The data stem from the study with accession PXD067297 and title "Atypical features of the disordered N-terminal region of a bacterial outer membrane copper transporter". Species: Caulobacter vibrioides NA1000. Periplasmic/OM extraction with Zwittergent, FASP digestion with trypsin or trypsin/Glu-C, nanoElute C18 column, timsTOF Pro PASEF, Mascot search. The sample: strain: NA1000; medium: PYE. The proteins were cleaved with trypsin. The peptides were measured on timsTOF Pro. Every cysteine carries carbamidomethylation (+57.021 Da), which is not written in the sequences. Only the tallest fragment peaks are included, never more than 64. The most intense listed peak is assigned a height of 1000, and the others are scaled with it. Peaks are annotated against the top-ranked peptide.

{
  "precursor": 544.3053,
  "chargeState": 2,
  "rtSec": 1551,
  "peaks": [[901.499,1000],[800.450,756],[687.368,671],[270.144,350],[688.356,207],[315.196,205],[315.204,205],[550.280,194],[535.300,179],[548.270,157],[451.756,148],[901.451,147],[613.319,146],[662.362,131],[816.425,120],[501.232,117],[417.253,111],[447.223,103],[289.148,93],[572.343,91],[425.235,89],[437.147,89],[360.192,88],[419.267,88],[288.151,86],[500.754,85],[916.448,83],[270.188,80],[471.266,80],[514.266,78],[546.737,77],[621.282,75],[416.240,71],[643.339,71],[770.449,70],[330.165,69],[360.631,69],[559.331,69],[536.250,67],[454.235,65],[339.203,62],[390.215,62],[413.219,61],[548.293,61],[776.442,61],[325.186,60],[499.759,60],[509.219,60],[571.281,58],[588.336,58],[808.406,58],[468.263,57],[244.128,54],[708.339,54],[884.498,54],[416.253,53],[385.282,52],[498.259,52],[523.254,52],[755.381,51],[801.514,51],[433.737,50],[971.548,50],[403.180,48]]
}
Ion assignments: 270.144 -> b3-H2O, 288.151 -> b3, 315.204 -> y3, 330.165 -> internal TLD, 416.253 -> y4, 498.259 -> b5-H2O, 535.300 -> parent-H2O++, 572.343 -> y6, 687.368 -> y7, 800.450 -> y8, 901.499 -> y9
Peptide call: SVTLDGVTPAK, very high
Mods: none
Explained intensity: 44%
Protein: Uncharacterized protein (CCNA_00728, A0A0H3C6F9)
Protein positions: 17-27
Species: Caulobacter vibrioides